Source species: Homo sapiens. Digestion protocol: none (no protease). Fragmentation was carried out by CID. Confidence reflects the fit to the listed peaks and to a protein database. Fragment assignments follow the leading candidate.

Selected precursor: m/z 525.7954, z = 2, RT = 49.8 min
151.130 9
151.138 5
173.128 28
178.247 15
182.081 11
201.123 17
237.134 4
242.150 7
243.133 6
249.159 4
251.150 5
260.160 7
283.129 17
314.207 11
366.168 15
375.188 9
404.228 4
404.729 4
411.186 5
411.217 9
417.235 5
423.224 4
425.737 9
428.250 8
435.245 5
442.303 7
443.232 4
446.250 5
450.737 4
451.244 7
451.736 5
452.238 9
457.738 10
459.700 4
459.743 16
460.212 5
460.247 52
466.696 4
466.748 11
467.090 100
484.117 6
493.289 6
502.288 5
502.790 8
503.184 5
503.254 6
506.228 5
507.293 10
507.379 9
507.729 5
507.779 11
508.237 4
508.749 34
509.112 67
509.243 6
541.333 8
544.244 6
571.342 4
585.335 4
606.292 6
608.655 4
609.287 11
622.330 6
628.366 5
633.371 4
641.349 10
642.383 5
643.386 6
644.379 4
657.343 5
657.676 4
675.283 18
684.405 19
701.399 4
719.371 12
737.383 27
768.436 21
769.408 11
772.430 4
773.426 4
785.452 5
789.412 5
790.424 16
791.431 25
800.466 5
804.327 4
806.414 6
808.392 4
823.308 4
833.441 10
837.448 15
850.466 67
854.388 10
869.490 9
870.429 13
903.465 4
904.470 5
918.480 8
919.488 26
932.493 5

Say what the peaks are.
mz,ion
260.16,y2
423.22,y3
609.29,y5
737.38,y6
850.47,y7
425.74,y7²⁺
201.12,b2
314.21,b3
442.30,b4
571.34,b5
628.37,b6
791.43,b7
919.49,b8
460.25,b8²⁺
242.15,y2-H2O
243.13,y2-NH3
719.37,y6-H2O
833.44,y7-NH3
773.43,b7-H2O
451.24,b8-H2O²⁺
451.74,b8-NH3²⁺
173.13,a2
428.25,int. LKEG

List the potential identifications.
{"SLLKEGYQL": "99%"}

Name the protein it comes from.
Probable helicase senataxin (SETX, Q7Z333), residues 541 to 549.

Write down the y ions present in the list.
y2, y3, y5, y6 and y7.

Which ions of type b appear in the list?
b2, b3, b4, b5, b6, b7 and b8.